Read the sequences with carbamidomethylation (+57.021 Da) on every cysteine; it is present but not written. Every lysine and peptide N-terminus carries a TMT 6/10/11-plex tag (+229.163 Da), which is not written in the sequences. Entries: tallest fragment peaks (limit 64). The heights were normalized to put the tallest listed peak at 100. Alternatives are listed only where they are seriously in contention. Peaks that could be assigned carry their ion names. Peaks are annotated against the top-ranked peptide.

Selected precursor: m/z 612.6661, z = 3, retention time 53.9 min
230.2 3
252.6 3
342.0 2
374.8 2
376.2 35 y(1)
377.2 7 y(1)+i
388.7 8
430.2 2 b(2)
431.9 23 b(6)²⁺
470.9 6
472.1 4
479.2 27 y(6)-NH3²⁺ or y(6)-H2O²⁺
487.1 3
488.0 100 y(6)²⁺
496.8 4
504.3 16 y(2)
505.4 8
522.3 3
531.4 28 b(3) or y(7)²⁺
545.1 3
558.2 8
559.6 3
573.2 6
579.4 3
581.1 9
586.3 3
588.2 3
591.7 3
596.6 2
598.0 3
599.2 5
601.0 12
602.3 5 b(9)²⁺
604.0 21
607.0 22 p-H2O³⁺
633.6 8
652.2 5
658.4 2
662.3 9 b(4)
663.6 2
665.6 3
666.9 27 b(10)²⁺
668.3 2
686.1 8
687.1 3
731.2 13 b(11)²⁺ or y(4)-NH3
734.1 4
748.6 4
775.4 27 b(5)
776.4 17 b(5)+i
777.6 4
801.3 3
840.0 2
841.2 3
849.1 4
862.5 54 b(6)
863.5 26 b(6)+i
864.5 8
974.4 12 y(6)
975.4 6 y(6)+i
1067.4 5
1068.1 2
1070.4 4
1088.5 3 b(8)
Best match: TVTMISPEDEQK
Est. probability: 0.99
Bond coverage: 8 of 11 | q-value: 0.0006 | Residues the ladder does not order: T1-V2, T3-M4, P7-E8

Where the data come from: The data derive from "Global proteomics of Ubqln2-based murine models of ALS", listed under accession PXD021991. Species listed for the study: Homo sapiens and Mus musculus. Recorded for this sample: material: hippocampus; tmt channels: Ubqln2 knockout and wild type littermates mixed; method: TMT10-plex SPS-MS3, Orbitrap Fusion; fraction: 1. Proteins were cut into peptides with trypsin. Fragmentation was carried out by CID. Fragment masses are of low resolution, good to about 0.5 m/z.